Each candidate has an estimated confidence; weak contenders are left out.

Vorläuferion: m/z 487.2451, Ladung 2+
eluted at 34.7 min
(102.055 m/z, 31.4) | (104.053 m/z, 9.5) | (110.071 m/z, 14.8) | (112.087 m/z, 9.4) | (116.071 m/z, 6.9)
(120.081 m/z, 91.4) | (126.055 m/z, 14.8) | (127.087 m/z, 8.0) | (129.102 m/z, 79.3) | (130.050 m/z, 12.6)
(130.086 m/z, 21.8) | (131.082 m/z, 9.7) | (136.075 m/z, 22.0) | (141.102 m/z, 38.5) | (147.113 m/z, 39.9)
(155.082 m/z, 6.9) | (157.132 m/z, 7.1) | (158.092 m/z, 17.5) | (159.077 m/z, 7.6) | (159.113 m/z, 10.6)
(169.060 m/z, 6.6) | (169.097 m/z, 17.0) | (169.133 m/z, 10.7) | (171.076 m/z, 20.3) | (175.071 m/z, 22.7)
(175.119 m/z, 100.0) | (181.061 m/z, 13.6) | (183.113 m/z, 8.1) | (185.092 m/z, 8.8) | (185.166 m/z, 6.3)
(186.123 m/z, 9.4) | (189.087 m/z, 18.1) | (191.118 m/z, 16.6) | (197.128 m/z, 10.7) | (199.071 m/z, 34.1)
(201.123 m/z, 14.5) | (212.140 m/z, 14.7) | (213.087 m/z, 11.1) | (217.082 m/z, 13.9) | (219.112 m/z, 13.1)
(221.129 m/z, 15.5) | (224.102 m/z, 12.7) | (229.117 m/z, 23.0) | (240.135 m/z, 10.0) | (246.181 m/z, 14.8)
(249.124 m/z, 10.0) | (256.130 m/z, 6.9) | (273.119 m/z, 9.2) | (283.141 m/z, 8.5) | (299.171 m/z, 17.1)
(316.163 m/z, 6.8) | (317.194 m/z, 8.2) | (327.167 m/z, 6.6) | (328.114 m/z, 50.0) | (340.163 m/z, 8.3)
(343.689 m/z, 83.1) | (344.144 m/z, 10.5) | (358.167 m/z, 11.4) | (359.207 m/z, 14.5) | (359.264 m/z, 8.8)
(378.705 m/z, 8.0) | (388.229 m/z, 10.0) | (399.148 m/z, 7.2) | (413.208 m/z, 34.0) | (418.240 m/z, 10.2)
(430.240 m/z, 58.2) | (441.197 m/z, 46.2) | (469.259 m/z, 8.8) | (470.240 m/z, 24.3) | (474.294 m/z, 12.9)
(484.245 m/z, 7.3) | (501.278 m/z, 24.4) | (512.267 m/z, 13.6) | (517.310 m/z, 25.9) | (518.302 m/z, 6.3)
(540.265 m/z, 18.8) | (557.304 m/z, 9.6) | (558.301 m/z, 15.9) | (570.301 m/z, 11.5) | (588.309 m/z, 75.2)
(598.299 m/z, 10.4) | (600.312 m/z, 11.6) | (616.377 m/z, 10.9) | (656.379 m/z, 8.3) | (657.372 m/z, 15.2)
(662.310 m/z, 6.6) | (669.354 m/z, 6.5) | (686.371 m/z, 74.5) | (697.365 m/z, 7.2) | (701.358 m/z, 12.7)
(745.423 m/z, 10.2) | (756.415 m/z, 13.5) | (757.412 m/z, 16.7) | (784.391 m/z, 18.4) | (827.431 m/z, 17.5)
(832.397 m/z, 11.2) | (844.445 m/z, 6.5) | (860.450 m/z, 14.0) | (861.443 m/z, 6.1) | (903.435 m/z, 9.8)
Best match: ESAPDDLVK
Confidence in the match: 0.99
Alternative assignments: none found
Elemental formula: C41H68N10O17; Calculated monoisotopic mass: 972.4764 Da; Intensity explained: 32%; Bonds covered: 7 of 8; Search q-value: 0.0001; From protein: Response regulator, NarL-family (Rmet_0090, Q1LSA0); Location: 105-113; Observed mass: 972.476 Da; Order not fixed by the main ion series: P4-D5
Fragment assignments: y1 at 147.113; y2 at 246.181; y3 at 359.264; y4 at 474.294; y6 at 686.371; y6^2+ at 343.689; y7 at 757.412; y8 at 844.445; b2 at 217.082; y1-H2O at 129.102; y1-NH3 at 130.086; b2-H2O at 199.071; a1 at 102.055; a2 at 189.087; internal-SAP at 256.130; internal-PDD at 328.114; internal-DDL at 344.144; internal-APDD at 399.148; internal-PDDL at 441.197; internal-PDDLV at 540.265

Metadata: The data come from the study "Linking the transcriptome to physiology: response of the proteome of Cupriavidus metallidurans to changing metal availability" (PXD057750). The specimen is from Cupriavidus metallidurans CH34. Sample details: medium: Tris-buffered mineral salt medium with sodium gluconate. Digestion of the proteins employed trypsin. MS2 spectra: HCD, acquired on Orbitrap Exploris 480.